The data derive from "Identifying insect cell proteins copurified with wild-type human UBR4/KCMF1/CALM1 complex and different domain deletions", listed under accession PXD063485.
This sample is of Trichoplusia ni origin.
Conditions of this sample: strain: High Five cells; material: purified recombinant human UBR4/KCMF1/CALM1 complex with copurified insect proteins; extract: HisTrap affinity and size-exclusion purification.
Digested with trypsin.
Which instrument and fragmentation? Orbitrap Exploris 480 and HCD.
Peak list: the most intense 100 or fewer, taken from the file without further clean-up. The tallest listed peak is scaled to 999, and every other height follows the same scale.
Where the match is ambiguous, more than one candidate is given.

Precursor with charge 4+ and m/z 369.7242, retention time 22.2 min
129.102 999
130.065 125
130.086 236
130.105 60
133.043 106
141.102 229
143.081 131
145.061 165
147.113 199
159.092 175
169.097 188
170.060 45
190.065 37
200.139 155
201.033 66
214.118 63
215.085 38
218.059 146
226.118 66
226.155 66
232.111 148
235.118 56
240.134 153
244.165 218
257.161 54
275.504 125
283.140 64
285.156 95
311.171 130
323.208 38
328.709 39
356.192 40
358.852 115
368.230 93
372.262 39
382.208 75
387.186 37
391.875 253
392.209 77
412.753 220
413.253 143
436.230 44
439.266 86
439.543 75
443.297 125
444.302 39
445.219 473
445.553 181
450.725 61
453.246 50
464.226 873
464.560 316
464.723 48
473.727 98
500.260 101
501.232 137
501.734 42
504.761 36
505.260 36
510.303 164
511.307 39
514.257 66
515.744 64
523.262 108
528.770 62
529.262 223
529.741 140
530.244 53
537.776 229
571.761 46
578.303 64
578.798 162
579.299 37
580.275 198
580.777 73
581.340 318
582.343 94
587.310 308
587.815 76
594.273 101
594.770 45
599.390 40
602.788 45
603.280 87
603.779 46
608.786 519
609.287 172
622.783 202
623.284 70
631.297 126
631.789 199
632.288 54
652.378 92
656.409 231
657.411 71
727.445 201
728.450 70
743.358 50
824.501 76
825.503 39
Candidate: AAAKPAAAPAGGVAKPK
Confidence: 0.99
PTMs: none; Chemical formula: C66H114N20O18; Bond coverage: 13 of 16; Measured neutral mass: 1474.868 Da; Residues whose order the peaks leave open: K4-P5, G12-V13
Identified fragments: 129.102: y1-H2O, 581.340: b7, 130.086: y1-NH3, 656.409: y7, 412.753: y9²⁺, 244.165: y2, 727.445: y8, 147.113: y1, 510.303: b6, 240.134: internal PAA, 413.253: y9²⁺ iso1, 143.081: b2, 311.171: internal PAAA, 275.504: y9³⁺, 443.297: y4, 285.156: internal AGGV, 582.343: b7 iso1, 368.230: internal AAKP, 652.378: b8, 439.266: b5, 824.501: y9, 382.208: internal PAGGV, 657.411: y7 iso1, 728.450: y8 iso1, 226.155: y2-H2O, 226.118: internal PAG, 283.140: internal PAGG, 214.118: b3, 130.105: y1-H2O iso1, 453.246: internal PAGGVA, 599.390: y6, 372.262: y3, 825.503: y9 iso1, 444.302: y4 iso1, 328.709: y7²⁺, 511.307: b6 iso1